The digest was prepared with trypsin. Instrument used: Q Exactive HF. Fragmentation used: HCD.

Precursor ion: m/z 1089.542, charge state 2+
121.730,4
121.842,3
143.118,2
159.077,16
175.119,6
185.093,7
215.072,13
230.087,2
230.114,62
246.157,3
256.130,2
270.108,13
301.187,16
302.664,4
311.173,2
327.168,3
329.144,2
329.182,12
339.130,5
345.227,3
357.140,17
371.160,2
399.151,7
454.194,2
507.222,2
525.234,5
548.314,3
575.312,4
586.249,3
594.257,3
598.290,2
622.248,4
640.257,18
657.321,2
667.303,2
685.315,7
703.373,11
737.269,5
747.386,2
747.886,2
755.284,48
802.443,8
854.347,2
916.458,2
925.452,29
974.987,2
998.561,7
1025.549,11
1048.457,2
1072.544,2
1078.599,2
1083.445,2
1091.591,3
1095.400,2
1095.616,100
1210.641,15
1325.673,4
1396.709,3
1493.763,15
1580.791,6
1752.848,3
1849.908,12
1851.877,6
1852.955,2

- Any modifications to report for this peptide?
  No, none to report.

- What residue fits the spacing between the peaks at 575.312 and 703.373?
  The residue matching the gap of 128.061 is glutamine (Q), residue mass 128.059.

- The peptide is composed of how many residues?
  Length: 22 residues.

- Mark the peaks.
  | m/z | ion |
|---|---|
| 159.08 | b2 |
| 175.12 | y1 |
| 185.09 | internal-SP |
| 230.11 | b3 |
| 246.16 | y2 |
| 256.13 | internal-SPA |
| 270.11 | internal-PGD |
| 301.19 | a4 |
| 311.17 | b4-H2O |
| 329.18 | b4 |
| 345.23 | y3 |
| 357.14 | internal-PGDS |
| 399.15 | internal-PADD |
| 454.19 | internal-PGDSP |
| 525.23 | internal-PGDSPA |
| 575.31 | y5 |
| 598.29 | b7 |
| 657.32 | a8 |
| 667.30 | b8-H2O |
| 685.32 | b8 |
| 703.37 | y6 |
| 747.39 | y14++ |
| 747.89 | y14++ M+1 |
| 802.44 | y7 |
| 925.45 | y18++ |
| 974.99 | y19++ |
| 998.56 | y9 |
| 1078.60 | y10-NH3 |
| 1095.62 | y10 |
| 1210.64 | y11 |
| 1325.67 | y12 |
| 1396.71 | y13 |
| 1493.76 | y14 |
| 1580.79 | y15 |
| 1752.85 | y17 |
| 1849.91 | y18 |

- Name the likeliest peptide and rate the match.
  TGAVPGDSPADDPPVVQTEVAR [very high, 99%]

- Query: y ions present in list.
  y1, y2, y3, y5, y6, y7, y9, y10, y11, y12, y13, y14, y15, y17, y18 and y19.

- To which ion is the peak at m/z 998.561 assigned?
  mz=998.561; ion=y9; description=the last 9 residues (PVVQTEVAR), charge 1+

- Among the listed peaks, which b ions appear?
  b2, b3, b4, b7 and b8.

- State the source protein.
  VWFA domain-containing protein (LOC100838814, I1I6Z5), residues 331 to 352.